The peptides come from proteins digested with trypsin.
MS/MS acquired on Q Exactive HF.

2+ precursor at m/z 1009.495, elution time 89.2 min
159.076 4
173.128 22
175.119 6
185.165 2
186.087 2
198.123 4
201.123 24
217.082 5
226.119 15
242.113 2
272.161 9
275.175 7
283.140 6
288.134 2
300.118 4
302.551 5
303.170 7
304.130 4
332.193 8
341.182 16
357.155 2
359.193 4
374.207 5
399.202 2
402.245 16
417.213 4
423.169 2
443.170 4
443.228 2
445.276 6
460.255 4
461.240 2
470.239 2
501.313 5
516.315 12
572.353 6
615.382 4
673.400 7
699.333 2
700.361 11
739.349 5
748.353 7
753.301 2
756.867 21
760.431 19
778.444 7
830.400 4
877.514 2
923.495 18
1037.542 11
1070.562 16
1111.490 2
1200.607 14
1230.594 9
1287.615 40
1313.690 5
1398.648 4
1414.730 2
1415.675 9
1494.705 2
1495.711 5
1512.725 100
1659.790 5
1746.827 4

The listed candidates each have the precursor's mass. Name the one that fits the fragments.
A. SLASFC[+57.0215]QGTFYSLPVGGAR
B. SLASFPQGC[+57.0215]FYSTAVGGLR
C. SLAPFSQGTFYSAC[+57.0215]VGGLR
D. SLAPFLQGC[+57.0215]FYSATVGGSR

Answer: B, SLASFPQGC[+57.0215]FYSTAVGGLR.

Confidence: secure
Peak assignments:
* 159.076 = int AS
* 173.128 = a(2)
* 175.119 = y(1)
* 186.087 = int QG
* 198.123 = int PQ-CO
* 201.123 = b(2)
* 226.119 = int PQ
* 272.161 = b(3)
* 283.140 = int PQG
* 341.182 = b(4)-H2O
* 359.193 = b(4)
* 402.245 = y(4)
* 443.170 = int PQGC[+57.0215]
* 501.313 = y(5)
* 572.353 = y(6)
* 673.400 = y(7)
* 699.333 = y(13)-H2O²⁺
* 748.353 = y(14)-NH3²⁺
* 753.301 = int PQGC[+57.0215]FY
* 756.867 = y(14)²⁺
* 760.431 = y(8)
* 830.400 = y(15)²⁺
* 923.495 = y(9)
* 1070.562 = y(10)
* 1230.594 = y(11)
* 1287.615 = y(12)
* 1398.648 = y(13)-NH3
* 1415.675 = y(13)
* 1494.705 = y(14)-H2O
* 1495.711 = y(14)-NH3
* 1512.725 = y(14)
* 1659.790 = y(15)
* 1746.827 = y(16)